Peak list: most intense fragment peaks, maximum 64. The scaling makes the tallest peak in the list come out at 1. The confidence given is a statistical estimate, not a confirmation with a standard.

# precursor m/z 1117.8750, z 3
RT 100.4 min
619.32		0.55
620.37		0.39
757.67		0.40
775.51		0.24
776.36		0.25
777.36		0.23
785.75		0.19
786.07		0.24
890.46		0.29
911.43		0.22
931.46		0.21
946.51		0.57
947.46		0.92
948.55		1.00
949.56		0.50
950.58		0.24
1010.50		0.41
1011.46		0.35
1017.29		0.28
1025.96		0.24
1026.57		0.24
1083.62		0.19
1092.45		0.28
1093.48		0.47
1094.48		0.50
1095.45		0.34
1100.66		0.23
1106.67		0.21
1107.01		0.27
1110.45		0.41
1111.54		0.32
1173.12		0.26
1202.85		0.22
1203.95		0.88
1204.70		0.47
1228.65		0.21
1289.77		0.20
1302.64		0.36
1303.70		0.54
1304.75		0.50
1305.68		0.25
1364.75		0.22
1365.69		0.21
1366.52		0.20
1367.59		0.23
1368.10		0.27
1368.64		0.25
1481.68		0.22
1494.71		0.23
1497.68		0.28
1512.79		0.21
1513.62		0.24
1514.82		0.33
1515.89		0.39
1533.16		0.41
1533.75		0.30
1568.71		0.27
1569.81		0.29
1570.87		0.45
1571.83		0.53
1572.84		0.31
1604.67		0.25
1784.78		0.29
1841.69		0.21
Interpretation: GPFVAFRLPDLLGASAEELNTELM[Oxidation]QDMNTR
Confidence in the match: long shot, 20%
Close rivals: C[Pyro-carbamidomethyl]TFASSHFVSHLTLVLADAADALVAYTSSSAR [long shot, 10%]; none of these [likely, 70%]
Neutral mass: 3350.603 Da
Assignments, assuming the first: [(619.32, "b6"), (775.51, "b7"), (911.43, "y7"), (1083.62, "b10-NH3"), (1100.66, "b10"), (1367.59, "y24^2+"), (1368.64, "y11"), (1481.68, "y12")]

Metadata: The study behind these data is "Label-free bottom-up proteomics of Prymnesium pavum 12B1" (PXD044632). Species sampled: Prymnesium parvum. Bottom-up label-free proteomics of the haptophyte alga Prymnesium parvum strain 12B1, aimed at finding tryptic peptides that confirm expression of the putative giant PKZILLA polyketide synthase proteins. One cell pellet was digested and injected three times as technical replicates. The sample: strain: 12B1; material: lyophilized cell pellet; extract: tryptic peptides (urea/SDS lysate). Digestion enzyme: trypsin. Spectra were acquired by CID fragmentation; the instrument was Orbitrap Fusion. Low-resolution MS/MS; allow 0.5 m/z on fragment masses.